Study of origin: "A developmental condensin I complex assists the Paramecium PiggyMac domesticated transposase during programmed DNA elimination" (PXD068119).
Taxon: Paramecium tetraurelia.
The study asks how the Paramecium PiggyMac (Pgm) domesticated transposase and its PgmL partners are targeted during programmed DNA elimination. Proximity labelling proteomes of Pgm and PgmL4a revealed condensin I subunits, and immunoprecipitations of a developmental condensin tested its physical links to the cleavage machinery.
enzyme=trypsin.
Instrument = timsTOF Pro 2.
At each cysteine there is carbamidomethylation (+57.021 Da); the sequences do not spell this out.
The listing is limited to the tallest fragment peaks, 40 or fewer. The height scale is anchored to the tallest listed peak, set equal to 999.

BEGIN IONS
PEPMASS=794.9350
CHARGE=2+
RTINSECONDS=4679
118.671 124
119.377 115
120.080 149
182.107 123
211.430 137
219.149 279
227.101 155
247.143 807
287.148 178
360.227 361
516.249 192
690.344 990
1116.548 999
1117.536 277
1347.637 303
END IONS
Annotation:
690.344 → y6
1116.548 → y10
247.143 → b2
360.227 → b3
219.149 → a2
227.101 → int(PE)
120.080 → immonium F
Candidate sequences:
1. FVLLPESIPYPEGK, probable
Formula: C77H117N15O21; Precursor error: +0.4 ppm; Explained intensity: 72%; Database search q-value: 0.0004; Residues whose order the peaks leave open: F1-V2, P5-I8, P9-K14